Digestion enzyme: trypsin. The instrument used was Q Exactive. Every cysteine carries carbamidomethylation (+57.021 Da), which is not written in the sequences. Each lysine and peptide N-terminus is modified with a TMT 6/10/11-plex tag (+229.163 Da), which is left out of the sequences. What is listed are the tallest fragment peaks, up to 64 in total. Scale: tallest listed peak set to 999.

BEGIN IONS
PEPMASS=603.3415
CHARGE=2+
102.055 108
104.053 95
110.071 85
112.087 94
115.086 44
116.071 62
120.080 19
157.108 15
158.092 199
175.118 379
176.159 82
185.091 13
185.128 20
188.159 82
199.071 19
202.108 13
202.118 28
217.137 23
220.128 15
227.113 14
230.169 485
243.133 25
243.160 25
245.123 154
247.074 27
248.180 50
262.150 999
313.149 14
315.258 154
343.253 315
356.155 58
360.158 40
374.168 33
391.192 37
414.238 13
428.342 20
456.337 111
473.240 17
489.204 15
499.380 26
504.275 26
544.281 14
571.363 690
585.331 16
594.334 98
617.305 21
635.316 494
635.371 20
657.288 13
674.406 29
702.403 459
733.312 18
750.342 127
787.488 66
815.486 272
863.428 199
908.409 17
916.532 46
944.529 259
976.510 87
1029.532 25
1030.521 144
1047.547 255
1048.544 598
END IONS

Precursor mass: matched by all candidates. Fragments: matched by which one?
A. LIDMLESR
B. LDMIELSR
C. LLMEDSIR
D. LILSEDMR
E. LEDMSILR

A, sequence LIDMLESR. b and y ion matches: 13 for A, 7 for B, 5 for C, 5 for D and 3 for E.

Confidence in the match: confident, 99%
Annotation: Imm-E at 102.055; Imm-M at 104.053; Imm-R-NH3 at 112.087; y1-H2O at 157.108; y1-NH3 at 158.092; y1 at 175.118; whole tag at 230.169; int LE at 243.133; y2-NH3 at 245.123; int DM at 247.074; y2 at 262.150; a1 at 315.258; b1 at 343.253; int IDM at 360.158; y3-NH3 at 374.168; y3 at 391.192; a2 at 428.342; b2 at 456.337; int IDML at 473.240; y4 at 504.275; b3 at 571.363; parent-H2O(2+) at 594.334; y5-H2O at 617.305; y5 at 635.316; a4 at 674.406; b4 at 702.403; y6-NH3 at 733.312; y6 at 750.342; a5 at 787.488; b5 at 815.486; y7 at 863.428; a6 at 916.532; b6 at 944.529